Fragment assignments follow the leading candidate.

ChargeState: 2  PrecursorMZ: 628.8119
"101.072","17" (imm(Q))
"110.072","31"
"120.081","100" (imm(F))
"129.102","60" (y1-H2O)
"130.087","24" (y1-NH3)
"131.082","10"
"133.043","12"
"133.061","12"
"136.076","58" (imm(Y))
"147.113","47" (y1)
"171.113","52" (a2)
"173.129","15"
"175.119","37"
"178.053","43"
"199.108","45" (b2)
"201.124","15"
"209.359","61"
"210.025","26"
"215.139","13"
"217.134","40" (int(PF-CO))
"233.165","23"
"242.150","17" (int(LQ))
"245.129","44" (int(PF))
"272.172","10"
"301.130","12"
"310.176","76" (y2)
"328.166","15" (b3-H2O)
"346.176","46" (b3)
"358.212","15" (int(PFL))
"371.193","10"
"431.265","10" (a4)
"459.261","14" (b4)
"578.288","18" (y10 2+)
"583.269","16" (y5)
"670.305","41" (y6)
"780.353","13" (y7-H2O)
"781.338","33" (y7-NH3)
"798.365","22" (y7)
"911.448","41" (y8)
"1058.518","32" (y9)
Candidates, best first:
- TPFLQSGTDYK (very strong, 99%)
Precursor error: +0.6 ppm
Explained intensity: 73%
Bond coverage: 8 of 10
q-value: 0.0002
Measured neutral mass: 1255.609 Da
Stretches of unproven order: G7-D9

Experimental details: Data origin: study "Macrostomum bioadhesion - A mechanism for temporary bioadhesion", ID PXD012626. The sample was sourced from Macrostomum lignano. Sample details: strain: DV1; material: tail tissue; extract: deglycosylated. Digested with trypsin. Tandem mass spectra were obtained on Q Exactive by means of HCD fragmentation.